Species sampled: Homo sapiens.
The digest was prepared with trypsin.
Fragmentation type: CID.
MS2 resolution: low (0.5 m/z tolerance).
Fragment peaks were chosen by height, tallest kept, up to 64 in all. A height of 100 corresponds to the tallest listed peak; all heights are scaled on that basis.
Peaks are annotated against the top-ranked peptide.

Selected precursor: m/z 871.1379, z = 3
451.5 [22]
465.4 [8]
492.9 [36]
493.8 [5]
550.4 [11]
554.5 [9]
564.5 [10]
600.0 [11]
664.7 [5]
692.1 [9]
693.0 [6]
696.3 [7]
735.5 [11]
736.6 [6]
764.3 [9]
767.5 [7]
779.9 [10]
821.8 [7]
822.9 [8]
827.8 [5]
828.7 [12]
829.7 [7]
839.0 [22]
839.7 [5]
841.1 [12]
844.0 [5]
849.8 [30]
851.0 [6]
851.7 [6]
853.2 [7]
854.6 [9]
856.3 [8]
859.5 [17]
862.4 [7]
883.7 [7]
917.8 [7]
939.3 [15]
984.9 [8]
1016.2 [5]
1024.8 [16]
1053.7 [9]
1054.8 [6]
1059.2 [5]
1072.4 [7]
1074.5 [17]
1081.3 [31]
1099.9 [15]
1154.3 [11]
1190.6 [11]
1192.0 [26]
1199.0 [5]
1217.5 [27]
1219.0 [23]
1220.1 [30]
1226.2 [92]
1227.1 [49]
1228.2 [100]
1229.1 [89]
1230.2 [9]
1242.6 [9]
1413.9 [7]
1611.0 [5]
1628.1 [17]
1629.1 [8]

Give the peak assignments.
451.5 y1
883.7 y2
984.9 y3
492.9 y3++
1099.9 y4
550.4 y4++
1199.0 y5
600.0 y5++
779.9 y9++
939.3 y12++
1024.8 y14++
1074.5 y15++
465.4 b1
564.5 b2
735.5 b4
1053.7 b7
1413.9 b11
1628.1 b13
1081.3 b15++
1072.4 b15-H2O++
854.6 a5
1054.8 b7 isotope
1629.1 b13 isotope

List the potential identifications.
[+304.2071]-C[+57.0215]VGNFGNSSGEVDTK[+304.2071]K[+304.2071]
Estimated confidence: 99%

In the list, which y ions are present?
y1, y2, y3, y4, y5, y9, y12, y14 and y15.

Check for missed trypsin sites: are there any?
Missed after K15; count 1.

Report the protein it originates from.
CWF19-like protein 1 (CWF19L1, Q69YN2), residues 160 to 175.

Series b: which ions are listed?
b1, b2, b4, b7, b11, b13 and b15.